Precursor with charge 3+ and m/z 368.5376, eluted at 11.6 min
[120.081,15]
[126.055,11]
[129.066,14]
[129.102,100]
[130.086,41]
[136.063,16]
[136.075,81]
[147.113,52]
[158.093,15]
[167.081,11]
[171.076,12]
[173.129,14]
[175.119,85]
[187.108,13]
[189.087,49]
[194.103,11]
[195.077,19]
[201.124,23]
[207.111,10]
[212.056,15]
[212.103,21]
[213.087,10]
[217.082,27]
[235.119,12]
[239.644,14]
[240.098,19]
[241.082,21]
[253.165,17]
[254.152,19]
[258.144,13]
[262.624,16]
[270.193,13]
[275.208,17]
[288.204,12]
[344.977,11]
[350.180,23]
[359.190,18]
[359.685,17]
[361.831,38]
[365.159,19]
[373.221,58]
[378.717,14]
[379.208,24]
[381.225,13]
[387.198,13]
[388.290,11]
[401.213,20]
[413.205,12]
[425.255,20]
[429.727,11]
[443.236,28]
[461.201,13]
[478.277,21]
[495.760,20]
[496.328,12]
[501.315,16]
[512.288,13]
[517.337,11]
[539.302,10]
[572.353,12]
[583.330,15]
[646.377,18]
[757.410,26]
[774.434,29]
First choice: LSEQEELKK
Confidence: confident
Other possibilities: nothing close
Monoisotopic mass: 1102.5870 Da
Precursor error: +3.6 ppm
Cleavages seen: 8 of 8
Source protein: Structural maintenance of chromosomes flexible hinge domain-containing protein 1 (SMCHD1, A6NHR9)
Position in protein: 1696-1704
Assigned peaks: y1-H2O 129.102, y1 147.113, y1-NH3 130.086, y6 774.434, y7-H2O^2+ 443.236, y6-NH3 757.410, y6-NH3^2+ 379.208, b2 201.124, y8^2+ 495.760, y5 646.377, y2 275.208, y6-H2O^2+ 378.717, a2 173.129, y3 388.290, y4 517.337

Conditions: In terms of species, the sample is from Homo sapiens. Sample conditions: strain: HBMEC (human brain microvascular endothelial cells). Digestion protease: trypsin. Spectra from Q Exactive HF, fragmentation method HCD.